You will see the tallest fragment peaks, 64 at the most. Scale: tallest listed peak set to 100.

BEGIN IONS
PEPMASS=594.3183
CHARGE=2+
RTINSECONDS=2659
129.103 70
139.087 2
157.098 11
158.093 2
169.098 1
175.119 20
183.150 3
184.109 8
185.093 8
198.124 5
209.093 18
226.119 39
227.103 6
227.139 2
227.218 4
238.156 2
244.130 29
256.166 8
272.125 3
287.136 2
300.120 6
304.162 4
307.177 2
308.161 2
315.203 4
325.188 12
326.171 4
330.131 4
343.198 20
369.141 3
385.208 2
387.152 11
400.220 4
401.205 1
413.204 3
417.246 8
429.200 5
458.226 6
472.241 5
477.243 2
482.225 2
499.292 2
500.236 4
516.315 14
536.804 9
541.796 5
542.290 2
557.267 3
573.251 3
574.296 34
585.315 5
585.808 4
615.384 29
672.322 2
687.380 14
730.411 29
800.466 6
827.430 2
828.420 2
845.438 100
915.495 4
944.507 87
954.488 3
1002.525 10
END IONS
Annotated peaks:
y1 +R: 175.119
y2 +E: 304.162
y3 +L: 417.246
y4 +V: 516.315
y5 +V: 615.384
y6 +D: 730.411
y7 +D: 845.438
y8 +V: 944.507
y9++ +K: 536.804
b2 +DK: 244.130
b3 +V: 343.198
b4 +D: 458.226
b5 +D: 573.251
b6 +V: 672.322
y1-NH3: 158.093
y2-NH3: 287.136
y3-NH3: 400.220
y4-NH3: 499.292
y7-H2O: 827.430
y7-NH3: 828.420
b2-H2O: 226.119
b2-NH3: 227.103
b3-H2O: 325.188
b3-NH3: 326.171
a3: 315.203
precursor-H2O++: 585.315
precursor-NH3++: 585.808
int. VDD: 330.131
int. VDDV: 429.200
Leading candidate: DKVDDVVLER - very strong
Modifications: none; Molecular formula: C50H86N14O19; Mass error: +2.3 ppm; Explained intensity: 63%; Cleavages seen: 9 of 9; Neutral mass: 1186.622 Da; Stretches of unproven order: none
Probable co-eluting peptide: SPSDILPSSQR (2+, m/z 593.81): b2 185.093, b3 272.125, b4 387.152, y4 477.243, b5 500.236, y5 574.296, y6 687.380, y7 800.466, y8 915.495, y9 1002.525

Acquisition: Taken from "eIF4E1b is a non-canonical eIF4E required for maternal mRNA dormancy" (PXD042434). The sample originates from Danio rerio. For digestion, trypsin was used. Spectra were acquired by HCD fragmentation.